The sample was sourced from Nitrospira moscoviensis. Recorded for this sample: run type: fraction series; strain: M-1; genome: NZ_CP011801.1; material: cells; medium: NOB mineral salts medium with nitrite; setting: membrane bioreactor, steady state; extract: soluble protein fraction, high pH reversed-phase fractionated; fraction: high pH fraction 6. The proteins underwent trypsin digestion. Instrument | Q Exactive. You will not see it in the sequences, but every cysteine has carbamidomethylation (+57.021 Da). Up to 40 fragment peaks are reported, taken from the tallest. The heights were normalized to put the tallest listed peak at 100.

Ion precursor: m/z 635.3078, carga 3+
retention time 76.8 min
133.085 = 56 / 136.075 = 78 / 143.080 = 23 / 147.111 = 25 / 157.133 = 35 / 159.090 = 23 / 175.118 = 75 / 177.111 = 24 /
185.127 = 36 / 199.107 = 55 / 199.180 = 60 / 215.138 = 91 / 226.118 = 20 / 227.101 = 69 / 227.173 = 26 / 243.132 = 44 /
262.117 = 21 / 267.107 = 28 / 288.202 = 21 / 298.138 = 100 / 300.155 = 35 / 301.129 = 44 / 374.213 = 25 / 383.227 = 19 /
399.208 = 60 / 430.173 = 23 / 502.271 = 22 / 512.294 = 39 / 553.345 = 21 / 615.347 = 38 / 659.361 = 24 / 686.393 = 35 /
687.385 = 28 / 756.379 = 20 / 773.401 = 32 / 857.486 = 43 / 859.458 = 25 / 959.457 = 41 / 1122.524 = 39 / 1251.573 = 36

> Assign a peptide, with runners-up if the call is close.
1. IEPEAIEYGENFISHR (0.99)

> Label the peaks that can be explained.
| m/z | ion |
|---|---|
| 175.118 | y1 +R |
| 399.208 | y3 +SH |
| 512.294 | y4 +I |
| 659.361 | y5 +F |
| 773.401 | y6 +N |
| 959.457 | y8 +GE |
| 1122.524 | y9 +Y |
| 1251.573 | y10 +E |
| 243.132 | b2 +IE |
| 756.379 | y6-NH3 |
| 215.138 | a2 |
| 298.138 | int PEA |
| 136.075 | immonium Y |

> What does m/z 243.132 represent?
For m/z 243.132, the assignment is b2: the first 2 residues (IE), charge 1+.

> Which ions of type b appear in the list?
b2.